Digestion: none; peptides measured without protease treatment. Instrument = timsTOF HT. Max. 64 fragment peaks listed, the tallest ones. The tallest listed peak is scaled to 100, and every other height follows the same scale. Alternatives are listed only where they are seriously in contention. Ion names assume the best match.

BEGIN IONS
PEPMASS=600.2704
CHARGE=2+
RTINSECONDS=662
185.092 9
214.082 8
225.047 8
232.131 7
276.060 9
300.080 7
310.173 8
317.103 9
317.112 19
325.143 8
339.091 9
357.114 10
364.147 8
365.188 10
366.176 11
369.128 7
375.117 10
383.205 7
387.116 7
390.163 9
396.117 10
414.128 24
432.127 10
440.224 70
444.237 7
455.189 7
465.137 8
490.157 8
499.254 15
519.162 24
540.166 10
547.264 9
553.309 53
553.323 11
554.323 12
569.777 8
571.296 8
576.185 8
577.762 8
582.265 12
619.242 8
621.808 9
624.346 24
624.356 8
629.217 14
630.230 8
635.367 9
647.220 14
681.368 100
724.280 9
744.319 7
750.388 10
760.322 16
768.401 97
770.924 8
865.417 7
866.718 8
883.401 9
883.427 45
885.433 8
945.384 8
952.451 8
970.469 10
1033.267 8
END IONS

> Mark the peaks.
y3 at 383.205; y4 at 440.224; y5 at 553.309; y6 at 624.346; y7 at 681.368; y8 at 768.401; y9 at 883.427; y10 at 970.469; b4 at 317.112; b6 at 519.162; b7 at 576.185; b8 at 647.220; b9 at 760.322; b11 at 945.384; y3-NH3 at 366.176; y8-H2O at 750.388; y9-H2O at 865.417; y10-H2O at 952.451; b5-H2O at 414.128; b8-H2O at 629.217; int GDSD at 375.117

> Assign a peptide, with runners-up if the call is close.
GGDSDSGALGQHV
Match confidence: secure, 99%